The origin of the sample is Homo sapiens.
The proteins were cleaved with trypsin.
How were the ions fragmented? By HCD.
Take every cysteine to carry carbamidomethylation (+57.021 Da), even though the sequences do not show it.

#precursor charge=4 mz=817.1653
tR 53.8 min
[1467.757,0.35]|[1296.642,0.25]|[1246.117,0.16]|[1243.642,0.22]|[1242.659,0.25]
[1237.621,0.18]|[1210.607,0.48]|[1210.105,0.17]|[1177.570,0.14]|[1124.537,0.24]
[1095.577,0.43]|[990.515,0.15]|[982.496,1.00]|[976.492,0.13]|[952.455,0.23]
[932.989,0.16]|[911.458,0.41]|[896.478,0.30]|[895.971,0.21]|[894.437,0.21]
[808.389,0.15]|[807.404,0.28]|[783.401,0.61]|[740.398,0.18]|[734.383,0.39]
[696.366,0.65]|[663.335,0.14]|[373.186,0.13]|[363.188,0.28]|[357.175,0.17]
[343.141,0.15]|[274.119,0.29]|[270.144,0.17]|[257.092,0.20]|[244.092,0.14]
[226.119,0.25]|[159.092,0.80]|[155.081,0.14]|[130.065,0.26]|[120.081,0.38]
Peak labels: y3 363.188, y6 696.366, y7 783.401, y8 911.458, y9 982.496, y10 1095.577, y11 1242.659, y14 1467.757, y14^2 734.383, y17^2 932.989, y18^2 976.492, y22^2 1210.607, y22^3 807.404, y23^2 1246.117, y24^2 1296.642, b2 274.119, b11 1177.570, y8-NH3 894.437, y23-NH3^2 1237.621, b3-H2O 343.141, internal-PG 155.081, internal-PGA 226.119, internal-TAP 270.144, internal-TAPS 357.175, internal-PGAF 373.186, immonium F 120.081, immonium W 159.092
Match: WSSSLLTAPSFHSPEK[Carbamyl]PGAFLAQSPHVSEK
Confidence: confident, 99%
PTMs: carbamylation on K16; Precursor mass error: +3.6 ppm; Bonds covered: 15 of 29; Observed mass: 3264.632 Da; Order not shown by the fragments: W1-S2, S3-L6, P9-F11, P14-K16, P17-A19, P25-V27, S28-K30